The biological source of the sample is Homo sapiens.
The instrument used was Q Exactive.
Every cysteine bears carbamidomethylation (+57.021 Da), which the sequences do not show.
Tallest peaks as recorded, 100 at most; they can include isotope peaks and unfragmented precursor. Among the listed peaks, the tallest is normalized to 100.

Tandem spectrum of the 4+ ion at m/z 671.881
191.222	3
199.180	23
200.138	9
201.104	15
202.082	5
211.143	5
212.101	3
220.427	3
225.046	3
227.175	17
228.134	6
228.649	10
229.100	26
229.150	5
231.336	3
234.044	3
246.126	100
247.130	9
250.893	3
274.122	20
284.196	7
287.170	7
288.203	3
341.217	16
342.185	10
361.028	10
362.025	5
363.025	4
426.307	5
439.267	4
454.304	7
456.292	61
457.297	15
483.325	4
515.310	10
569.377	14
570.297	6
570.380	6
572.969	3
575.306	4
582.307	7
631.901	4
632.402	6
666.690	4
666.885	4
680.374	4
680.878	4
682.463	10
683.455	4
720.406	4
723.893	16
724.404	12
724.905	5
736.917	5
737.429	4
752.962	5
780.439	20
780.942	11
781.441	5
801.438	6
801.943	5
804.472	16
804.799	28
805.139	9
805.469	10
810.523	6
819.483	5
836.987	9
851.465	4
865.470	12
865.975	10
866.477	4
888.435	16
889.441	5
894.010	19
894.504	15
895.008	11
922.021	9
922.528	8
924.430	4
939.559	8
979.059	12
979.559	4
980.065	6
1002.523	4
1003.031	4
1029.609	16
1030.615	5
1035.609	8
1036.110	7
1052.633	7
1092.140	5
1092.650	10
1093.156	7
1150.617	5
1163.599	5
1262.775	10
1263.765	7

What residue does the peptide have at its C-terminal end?
Arginine, i.e. R.

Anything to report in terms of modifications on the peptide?
No modifications to list.

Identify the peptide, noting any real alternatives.
CLPMILDNKLSHPLLEQLLPALR
Estimated probability: 99%

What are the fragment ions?
y4++ (228.649) | y4++ iso1 (229.150) | a2 (246.126) | a2 iso1 (247.130) | b2 (274.122) | y2 (288.203) | internal LPM (342.185) | y4-NH3 (439.267) | y4 (456.292) | y4 iso1 (457.297) | y5 (569.377) | internal PMILD (570.297) | y5 iso1 (570.380) | y11++ (631.901) | y11++ iso1 (632.402) | y6 (682.463) | y6 iso1 (683.455) | y21+++ (804.472) | y21+++ iso1 (804.799) | y21+++ iso2 (805.139) | y21+++ iso3 (805.469) | y7 (810.523) | y8 (939.559) | y17++ (979.059) | y17++ iso1 (979.559) | y17++ iso2 (980.065) | y18++ (1035.609) | y18++ iso1 (1036.110) | y9 (1052.633) | y19++ (1092.140) | y19++ iso1 (1092.650) | y19++ iso2 (1093.156) | y11 (1262.775) | y11 iso1 (1263.765)

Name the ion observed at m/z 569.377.
The ion at m/z 569.377 is y5, corresponding to the last 5 residues (LPALR), charge 1+.